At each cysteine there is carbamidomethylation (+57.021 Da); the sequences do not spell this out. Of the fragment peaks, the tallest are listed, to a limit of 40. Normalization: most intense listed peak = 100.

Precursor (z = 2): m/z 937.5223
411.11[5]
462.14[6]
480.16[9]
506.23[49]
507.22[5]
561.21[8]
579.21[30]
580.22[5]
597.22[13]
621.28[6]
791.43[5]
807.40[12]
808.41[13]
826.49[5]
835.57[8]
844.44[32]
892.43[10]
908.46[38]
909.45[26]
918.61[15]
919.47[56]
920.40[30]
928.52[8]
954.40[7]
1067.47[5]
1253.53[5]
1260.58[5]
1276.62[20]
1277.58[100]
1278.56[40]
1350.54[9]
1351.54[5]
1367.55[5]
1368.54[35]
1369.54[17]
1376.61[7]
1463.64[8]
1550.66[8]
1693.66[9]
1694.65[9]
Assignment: SVHSSVPLLNSK(+4.03)DPIDR(+6.02) [0.99]
Modified residues: a SILAC label on K12 and a heavy SILAC label on R17
Molecular formula: C74[13C]6H130[2H]4N24O27
Calculated mass: 1873.0303 Da
Bonds covered: 10 of 16
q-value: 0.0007
Protein match: Acetyl-CoA carboxylase 1 (ACACA, Q13085)
Order not fixed by the main ion series: S1-V2, H3-S4, P7-L8, N10-S11, P14-D16
Fragment ions: b4 411.11, b5-H2O 480.16, y4 506.23, y4 13C 507.22, b11^2 561.21, b6-H2O 579.21, b6-H2O 13C 580.22, b6 597.22, y5 621.28, b8 807.40, y15^2 844.44, a9 892.43, p-H2O^2 928.52, y8 954.40, y9 1067.47, b12 1253.53, y11-NH3 1260.58, y11 1277.58, y11 13C 1278.56, b13-H2O 1350.54, b13 1368.54, b13 13C 1369.54, y12 1376.61, y13 1463.64, b16 1693.66, b16 13C 1694.65

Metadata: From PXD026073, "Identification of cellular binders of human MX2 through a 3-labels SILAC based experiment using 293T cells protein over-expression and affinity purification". The biological source of the sample is Homo sapiens. Peptides were produced with trypsin as the protease. The experiment used LTQ Orbitrap Velos as its mass spectrometer. Low-resolution MS/MS; allow 0.5 m/z on fragment masses.